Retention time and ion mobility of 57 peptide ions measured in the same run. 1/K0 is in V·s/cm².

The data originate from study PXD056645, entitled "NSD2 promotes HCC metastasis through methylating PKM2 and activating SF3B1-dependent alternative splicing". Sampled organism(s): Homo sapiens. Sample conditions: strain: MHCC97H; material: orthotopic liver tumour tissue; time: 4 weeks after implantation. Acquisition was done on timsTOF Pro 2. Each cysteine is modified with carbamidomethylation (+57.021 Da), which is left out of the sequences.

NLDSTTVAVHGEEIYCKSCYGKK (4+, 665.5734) RT 25.4 min; 1/K0 = 0.866
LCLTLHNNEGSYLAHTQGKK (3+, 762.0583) RT 25.1 min; 1/K0 = 1.006
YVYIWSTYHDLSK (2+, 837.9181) RT 41.3 min; 1/K0 = 1.106
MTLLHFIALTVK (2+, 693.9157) RT 54.7 min; 1/K0 = 1.034
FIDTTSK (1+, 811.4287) RT 12.0 min; 1/K0 = 1.311
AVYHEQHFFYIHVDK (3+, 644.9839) RT 28.9 min; 1/K0 = 0.891
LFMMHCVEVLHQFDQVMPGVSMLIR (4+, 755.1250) RT 58.6 min; 1/K0 = 0.981
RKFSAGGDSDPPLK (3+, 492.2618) RT 12.0 min; 1/K0 = 0.853
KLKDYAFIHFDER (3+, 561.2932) RT 29.5 min; 1/K0 = 0.870
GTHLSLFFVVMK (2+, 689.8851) RT 52.4 min; 1/K0 = 0.989
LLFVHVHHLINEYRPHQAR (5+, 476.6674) RT 28.8 min; 1/K0 = 0.800
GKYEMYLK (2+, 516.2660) RT 19.5 min; 1/K0 = 0.862
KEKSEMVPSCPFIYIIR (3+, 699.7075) RT 46.4 min; 1/K0 = 0.864
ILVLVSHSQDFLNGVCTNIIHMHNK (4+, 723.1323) RT 49.7 min; 1/K0 = 0.911
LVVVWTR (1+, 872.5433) RT 36.0 min; 1/K0 = 1.321
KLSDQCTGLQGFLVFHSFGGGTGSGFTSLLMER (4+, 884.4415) RT 57.9 min; 1/K0 = 0.930
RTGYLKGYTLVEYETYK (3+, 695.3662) RT 32.6 min; 1/K0 = 0.908
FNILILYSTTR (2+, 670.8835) RT 54.4 min; 1/K0 = 0.970
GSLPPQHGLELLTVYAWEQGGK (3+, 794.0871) RT 52.6 min; 1/K0 = 1.036
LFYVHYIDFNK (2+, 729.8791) RT 43.8 min; 1/K0 = 1.013
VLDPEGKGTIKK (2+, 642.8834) RT 10.9 min; 1/K0 = 0.953
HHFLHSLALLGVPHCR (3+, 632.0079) RT 31.2 min; 1/K0 = 0.925
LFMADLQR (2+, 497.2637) RT 35.2 min; 1/K0 = 0.875
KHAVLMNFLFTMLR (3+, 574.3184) RT 55.8 min; 1/K0 = 0.823
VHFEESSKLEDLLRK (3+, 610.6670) RT 34.4 min; 1/K0 = 0.898
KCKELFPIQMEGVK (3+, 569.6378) RT 33.6 min; 1/K0 = 0.874
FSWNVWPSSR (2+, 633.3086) RT 48.4 min; 1/K0 = 0.915
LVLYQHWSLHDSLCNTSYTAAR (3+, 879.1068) RT 40.7 min; 1/K0 = 1.019
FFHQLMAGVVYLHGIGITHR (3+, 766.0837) RT 48.6 min; 1/K0 = 1.026
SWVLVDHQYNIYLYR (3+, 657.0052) RT 48.5 min; 1/K0 = 0.915
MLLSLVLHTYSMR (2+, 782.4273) RT 52.5 min; 1/K0 = 1.118
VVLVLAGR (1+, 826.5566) RT 32.6 min; 1/K0 = 1.317
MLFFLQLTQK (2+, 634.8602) RT 56.9 min; 1/K0 = 0.936
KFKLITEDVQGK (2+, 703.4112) RT 23.0 min; 1/K0 = 0.999
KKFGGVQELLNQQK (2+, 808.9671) RT 26.2 min; 1/K0 = 1.040
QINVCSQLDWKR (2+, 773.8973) RT 31.6 min; 1/K0 = 1.026
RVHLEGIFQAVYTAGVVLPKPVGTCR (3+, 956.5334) RT 52.7 min; 1/K0 = 1.192
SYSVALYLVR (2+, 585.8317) RT 45.8 min; 1/K0 = 0.947
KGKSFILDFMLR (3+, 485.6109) RT 48.5 min; 1/K0 = 0.792
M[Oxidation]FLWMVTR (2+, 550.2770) RT 50.2 min; 1/K0 = 0.878
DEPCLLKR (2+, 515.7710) RT 18.7 min; 1/K0 = 0.841
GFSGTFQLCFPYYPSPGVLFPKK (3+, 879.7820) RT 58.1 min; 1/K0 = 0.970
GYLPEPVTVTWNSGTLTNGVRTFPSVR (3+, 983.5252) RT 52.2 min; 1/K0 = 1.157
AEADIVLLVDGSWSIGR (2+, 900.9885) RT 58.7 min; 1/K0 = 1.225
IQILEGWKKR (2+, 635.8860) RT 28.1 min; 1/K0 = 0.974
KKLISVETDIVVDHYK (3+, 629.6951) RT 29.2 min; 1/K0 = 0.898
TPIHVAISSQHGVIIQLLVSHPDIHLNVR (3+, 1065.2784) RT 50.0 min; 1/K0 = 1.280
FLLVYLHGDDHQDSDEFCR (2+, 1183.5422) RT 42.0 min; 1/K0 = 1.281
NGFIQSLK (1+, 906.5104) RT 28.4 min; 1/K0 = 1.323
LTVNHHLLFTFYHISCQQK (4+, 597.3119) RT 39.9 min; 1/K0 = 0.882
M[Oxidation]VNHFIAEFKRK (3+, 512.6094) RT 20.7 min; 1/K0 = 0.790
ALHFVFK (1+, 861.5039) RT 31.2 min; 1/K0 = 1.316
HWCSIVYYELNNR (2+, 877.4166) RT 40.3 min; 1/K0 = 1.090
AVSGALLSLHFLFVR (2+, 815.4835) RT 57.6 min; 1/K0 = 1.166
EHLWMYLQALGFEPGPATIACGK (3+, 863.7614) RT 57.7 min; 1/K0 = 0.975
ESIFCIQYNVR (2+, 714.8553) RT 44.5 min; 1/K0 = 0.966
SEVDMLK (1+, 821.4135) RT 19.9 min; 1/K0 = 1.313